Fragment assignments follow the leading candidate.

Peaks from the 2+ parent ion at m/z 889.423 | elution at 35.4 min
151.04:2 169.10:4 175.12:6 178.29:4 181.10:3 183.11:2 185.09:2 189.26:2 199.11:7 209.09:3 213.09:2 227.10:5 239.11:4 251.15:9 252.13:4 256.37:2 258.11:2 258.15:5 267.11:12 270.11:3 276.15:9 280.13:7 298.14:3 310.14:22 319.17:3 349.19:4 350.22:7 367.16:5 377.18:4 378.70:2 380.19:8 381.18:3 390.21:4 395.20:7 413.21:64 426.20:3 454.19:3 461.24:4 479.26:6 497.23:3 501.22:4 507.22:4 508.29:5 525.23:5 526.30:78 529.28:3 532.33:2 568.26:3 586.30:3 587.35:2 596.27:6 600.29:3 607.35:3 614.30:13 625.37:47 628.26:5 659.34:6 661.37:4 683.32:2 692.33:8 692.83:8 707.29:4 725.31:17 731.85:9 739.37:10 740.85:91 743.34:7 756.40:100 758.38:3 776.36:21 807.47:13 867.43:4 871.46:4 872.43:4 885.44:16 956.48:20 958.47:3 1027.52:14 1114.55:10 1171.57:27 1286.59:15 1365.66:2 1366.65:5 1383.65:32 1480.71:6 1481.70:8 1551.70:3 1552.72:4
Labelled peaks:
756.40	y(8)+
740.85	y(16)++
1383.65	y(15)+
1171.57	y(13)+
310.14	internal-PPN(deam)
956.48	y(10)+
885.44	y(9)+
1286.59	y(14)+
1027.52	y(11)+
739.37	y(8)-NH3+
1114.55	y(12)+
731.85	y(16)-H2O++
692.83	y(15)++ M+1
692.33	y(15)++
1481.70	y(16)+ M+1
280.13	b(3)-H2O+
199.11	a(2)+
175.12	y(1)+
1480.71	y(16)+
659.34	y(7)+
367.16	internal-PPN(deam)G
227.10	b(2)+
525.23	internal-PPN(deam)GSA
390.21	y(4)+
169.10	internal-PA
461.24	y(5)+
377.18	b(4)-H2O+
867.43	y(9)-H2O+
319.17	y(3)+
381.18	internal-APPN(deam)
454.19	internal-PPN(deam)GS
298.14	b(3)+
270.11	internal-PN(deam)G
209.09	b(2)-H2O+
683.32	y(15)-H2O++
185.09	internal-PN(deam)-CO
213.09	internal-PN(deam)
What it could be: {"EPAPPN(deam)GSAAEPPTAAGSR": "very high"}
Modified residues: deamidation on N6 | Matched intensity: 52% | Bond coverage: 15 of 18 | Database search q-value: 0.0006 | Protein: Paralemmin-1 (PALM, A0A6J2CF06) | Measured neutral mass: 1776.831 Da | Order not shown by the fragments: E1-P2, P13-T14, G17-S18

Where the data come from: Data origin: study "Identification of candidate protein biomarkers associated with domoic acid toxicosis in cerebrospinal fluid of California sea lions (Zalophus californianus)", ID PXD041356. The sample was prepared from Zalophus californianus. The sample: material: cerebrospinal fluid; setting: stranded animals in rehabilitation, collected post-mortem. Proteolytic enzyme: trypsin. Instrument: Orbitrap Fusion Lumos.